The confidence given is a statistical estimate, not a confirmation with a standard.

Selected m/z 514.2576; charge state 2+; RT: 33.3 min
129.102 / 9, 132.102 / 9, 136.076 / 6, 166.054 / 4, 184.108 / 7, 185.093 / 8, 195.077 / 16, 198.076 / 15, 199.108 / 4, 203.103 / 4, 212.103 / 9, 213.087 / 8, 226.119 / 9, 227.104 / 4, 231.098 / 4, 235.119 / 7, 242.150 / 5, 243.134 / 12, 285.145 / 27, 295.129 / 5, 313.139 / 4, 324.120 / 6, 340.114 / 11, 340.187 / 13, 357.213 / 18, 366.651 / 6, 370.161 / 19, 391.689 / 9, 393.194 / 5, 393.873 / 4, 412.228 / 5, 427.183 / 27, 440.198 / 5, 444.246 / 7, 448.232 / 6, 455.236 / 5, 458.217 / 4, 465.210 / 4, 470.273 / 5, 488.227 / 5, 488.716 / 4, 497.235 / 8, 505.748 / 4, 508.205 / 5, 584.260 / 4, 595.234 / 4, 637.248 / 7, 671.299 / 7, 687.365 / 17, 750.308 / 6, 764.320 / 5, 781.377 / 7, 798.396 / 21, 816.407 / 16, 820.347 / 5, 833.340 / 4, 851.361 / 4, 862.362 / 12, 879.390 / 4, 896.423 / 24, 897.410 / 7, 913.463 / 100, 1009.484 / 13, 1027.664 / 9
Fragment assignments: 132.102: y1 | 357.213: y3 | 444.246: y4 | 687.365: y6 | 816.407: y7 | 913.463: y8 | 212.103: b2 | 671.299: b6 | 242.150: y2-H2O | 243.134: y2-NH3 | 340.187: y3-NH3 | 798.396: y7-H2O | 448.232: y8-H2O²⁺ | 195.077: b2-NH3 | 324.120: b3-NH3 | 879.390: b8-NH3 | 440.198: b8-NH3²⁺ | 184.108: a2 | 505.748: precursor-NH3²⁺ | 185.093: internal SP | 199.108: internal PE-CO | 226.119: internal PQ | 227.104: internal PE
Sequences that fit:
  NPEDKSPQL: 99%
Mass error: +2.4 ppm | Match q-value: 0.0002 | Protein: Protein Wiz (WIZ, O95785) | Species: Homo sapiens | Residues whose order the peaks leave open: D4-K5, P7-Q8

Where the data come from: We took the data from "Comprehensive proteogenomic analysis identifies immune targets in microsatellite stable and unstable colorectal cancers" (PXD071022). Species of origin: Homo sapiens. Sample conditions: material: primary tumor tissue (large intestine); clinical group: colorectal adenocarcinoma; extract: HLA class I peptides (W6/32 immunoprecipitation). No protease digestion was performed before the peptides were measured. The instrument was Orbitrap Ascend.